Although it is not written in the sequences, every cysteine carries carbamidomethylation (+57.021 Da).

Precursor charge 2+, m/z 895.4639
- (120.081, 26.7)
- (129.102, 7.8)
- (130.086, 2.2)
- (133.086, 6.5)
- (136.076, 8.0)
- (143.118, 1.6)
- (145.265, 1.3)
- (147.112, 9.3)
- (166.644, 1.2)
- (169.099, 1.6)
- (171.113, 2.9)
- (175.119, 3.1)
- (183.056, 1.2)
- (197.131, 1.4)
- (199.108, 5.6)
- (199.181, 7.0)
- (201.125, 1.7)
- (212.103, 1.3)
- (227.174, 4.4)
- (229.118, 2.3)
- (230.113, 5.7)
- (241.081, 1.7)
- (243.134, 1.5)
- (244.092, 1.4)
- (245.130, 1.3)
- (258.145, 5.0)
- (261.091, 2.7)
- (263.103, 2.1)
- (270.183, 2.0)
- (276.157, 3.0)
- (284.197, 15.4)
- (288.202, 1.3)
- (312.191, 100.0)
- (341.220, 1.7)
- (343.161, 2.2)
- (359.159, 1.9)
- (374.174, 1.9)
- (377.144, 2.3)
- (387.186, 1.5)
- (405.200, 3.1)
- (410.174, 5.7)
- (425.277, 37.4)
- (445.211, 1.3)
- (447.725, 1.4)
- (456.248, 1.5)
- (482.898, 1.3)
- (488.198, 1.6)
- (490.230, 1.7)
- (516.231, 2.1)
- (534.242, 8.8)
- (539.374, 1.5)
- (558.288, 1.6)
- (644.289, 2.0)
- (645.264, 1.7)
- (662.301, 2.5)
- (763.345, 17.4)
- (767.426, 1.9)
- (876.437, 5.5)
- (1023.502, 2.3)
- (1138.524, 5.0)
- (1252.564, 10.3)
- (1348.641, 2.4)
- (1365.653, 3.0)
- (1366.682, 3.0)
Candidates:
* (fo)-GLLLLNDFITQEEEK, 90%
PTMs: formylation on the N-terminus | Precursor error: -0.7 ppm | Intensity explained: 84% | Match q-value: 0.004 | Taxon: Spodoptera frugiperda | Measured neutral mass: 1788.913 Da | Order not shown by the fragments: G1-L2
Peak assignments: imm F = 120.081 | y1-H2O = 129.102 | y1-NH3 = 130.086 | y1 = 147.112 | a2 = 171.113 | b2 = 199.108 | int. LL-CO = 199.181 | int. TQ-H2O = 212.103 | int. LL = 227.174 | int. TQ = 230.113 | y2-H2O = 258.145 | int. DF = 263.103 | y2 = 276.157 | a3 = 284.197 | b3 = 312.191 | int. LLN = 341.220 | int. LND = 343.161 | int. TQE = 359.159 | int. NDF = 377.144 | y3-H2O = 387.186 | y3 = 405.200 | b4 = 425.277 | int. LLND = 456.248 | int. TQEE = 488.198 | int. LNDF = 490.230 | y4-H2O = 516.231 | y4 = 534.242 | y5-H2O = 644.289 | y5-NH3 = 645.264 | y5 = 662.301 | y6 = 763.345 | b7 = 767.426 | y7 = 876.437 | y8 = 1023.502 | y9 = 1138.524 | y10 = 1252.564 | y11-NH3 = 1348.641 | y11 = 1365.653

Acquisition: The study's record names Spodoptera frugiperda and Trichoplusia ni. The sample: strain: Sf21; material: cells; extract: tryptic peptides, high pH reversed-phase prefractionated; method: MaxQuant Andromeda peak list, HCD FTMS. Digestion was done with trypsin. Peaks come from MaxQuant's processed lists, in which most multiply charged fragments are given as 1+.